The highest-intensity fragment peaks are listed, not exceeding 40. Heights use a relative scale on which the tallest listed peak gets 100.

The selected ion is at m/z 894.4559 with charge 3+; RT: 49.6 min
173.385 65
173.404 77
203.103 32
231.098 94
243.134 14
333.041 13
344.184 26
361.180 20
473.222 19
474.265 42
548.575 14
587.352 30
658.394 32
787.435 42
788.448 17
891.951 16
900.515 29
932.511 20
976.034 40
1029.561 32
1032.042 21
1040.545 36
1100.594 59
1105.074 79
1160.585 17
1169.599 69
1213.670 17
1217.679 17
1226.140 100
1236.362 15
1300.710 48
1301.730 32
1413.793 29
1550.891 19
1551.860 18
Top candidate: TELEEESAQ(deam)LHLSIAELEAILADR
Estimated probability: 0.90
Elemental formula: C115H189N29O44 | Precursor mass error: +0.6 ppm | Matched intensity: 76% | Cleavages seen: 17 of 23 | Residues whose order the peaks leave open: T1-E2, A8-H11, A22-R24
Fragment ions:
173.385 65 unassigned
173.404 77 unassigned
203.103 32 a2
231.098 94 b2
243.134 14 internal EL
333.041 13 unassigned
344.184 26 b3
361.180 20 y3
473.222 19 b4
474.265 42 y4
548.575 14 unassigned
587.352 30 y5
658.394 32 y6
787.435 42 y7
788.448 17 unassigned
891.951 16 unassigned
900.515 29 y8
932.511 20 y17++
976.034 40 y18++
1029.561 32 y9
1032.042 21 y19-NH3++
1040.545 36 y19++
1100.594 59 y10
1105.074 79 y20++
1160.585 17 y21-H2O++
1169.599 69 y21++
1213.670 17 y11
1217.679 17 unassigned
1226.140 100 y22++
1236.362 15 unassigned
1300.710 48 y12
1301.730 32 unassigned
1413.793 29 y13
1550.891 19 unassigned
1551.860 18 unassigned

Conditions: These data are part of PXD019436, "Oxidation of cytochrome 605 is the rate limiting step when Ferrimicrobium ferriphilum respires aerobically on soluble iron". This one is from Ferrimicrobium acidiphilum DSM 19497. Experimental condition: run type: fraction series; strain: DSM 19497; material: cells; fraction: basic reverse phase fraction 09. Digestion was done with trypsin. Run on Orbitrap Fusion, fragmented with HCD.